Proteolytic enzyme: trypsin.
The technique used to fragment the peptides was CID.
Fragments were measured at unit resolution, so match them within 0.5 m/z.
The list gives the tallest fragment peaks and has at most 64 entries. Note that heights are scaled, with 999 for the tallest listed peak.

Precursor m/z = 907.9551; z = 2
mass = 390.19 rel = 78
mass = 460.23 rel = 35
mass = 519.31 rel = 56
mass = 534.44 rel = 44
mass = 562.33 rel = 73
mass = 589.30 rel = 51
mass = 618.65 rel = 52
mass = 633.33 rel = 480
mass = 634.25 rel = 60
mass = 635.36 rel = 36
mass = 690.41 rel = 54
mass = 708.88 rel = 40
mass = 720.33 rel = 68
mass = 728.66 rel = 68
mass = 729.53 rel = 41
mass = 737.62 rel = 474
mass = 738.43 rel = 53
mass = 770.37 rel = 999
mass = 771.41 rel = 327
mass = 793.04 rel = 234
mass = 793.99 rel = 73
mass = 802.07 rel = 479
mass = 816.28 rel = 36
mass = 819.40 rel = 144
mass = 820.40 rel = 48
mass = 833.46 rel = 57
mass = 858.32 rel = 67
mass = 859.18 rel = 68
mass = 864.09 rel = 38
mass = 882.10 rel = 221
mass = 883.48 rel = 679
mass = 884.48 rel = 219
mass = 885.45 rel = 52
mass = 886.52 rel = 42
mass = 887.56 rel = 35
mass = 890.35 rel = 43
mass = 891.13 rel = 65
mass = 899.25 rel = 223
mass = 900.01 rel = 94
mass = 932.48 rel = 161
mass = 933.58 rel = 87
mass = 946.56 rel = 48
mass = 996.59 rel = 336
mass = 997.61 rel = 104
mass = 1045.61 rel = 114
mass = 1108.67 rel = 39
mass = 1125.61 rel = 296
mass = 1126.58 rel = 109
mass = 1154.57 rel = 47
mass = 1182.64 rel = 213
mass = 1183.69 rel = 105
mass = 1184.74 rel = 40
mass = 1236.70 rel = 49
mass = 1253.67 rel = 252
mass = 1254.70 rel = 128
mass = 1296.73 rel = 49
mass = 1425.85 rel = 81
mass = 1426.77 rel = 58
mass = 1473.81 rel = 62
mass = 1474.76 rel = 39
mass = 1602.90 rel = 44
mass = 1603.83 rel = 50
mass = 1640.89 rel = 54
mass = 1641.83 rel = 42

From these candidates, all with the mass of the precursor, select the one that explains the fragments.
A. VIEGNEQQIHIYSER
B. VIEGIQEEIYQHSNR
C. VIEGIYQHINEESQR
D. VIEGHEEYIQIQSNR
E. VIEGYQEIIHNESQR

The answer is E. Matched b and y ions: 10 for A, 9 for B, 12 for C, 10 for D and 23 for E.

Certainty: confident
Explained peaks: 390.19 y3; 519.31 y4; 534.44 a5; 562.33 b5; 633.33 y5; 634.25 y5+i; 690.41 b6; 708.88 y11^2; 737.62 y12^2; 770.37 y6; 771.41 y6+i; 793.04 y13-H2O^2; 802.07 y13^2; 819.40 b7; 820.40 b7+i; 883.48 y7; 884.48 y7+i; 899.25 prec-H2O^2; 932.48 b8; 933.58 b8+i; 996.59 y8; 997.61 y8+i; 1045.61 b9; 1125.61 y9; 1126.58 y9+i; 1182.64 b10; 1183.69 b10+i; 1236.70 y10-NH3; 1253.67 y10; 1254.70 y10+i; 1296.73 b11; 1425.85 b12; 1426.77 b12+i; 1473.81 y12; 1474.76 y12+i; 1602.90 y13; 1603.83 y13+i; 1640.89 b14; 1641.83 b14+i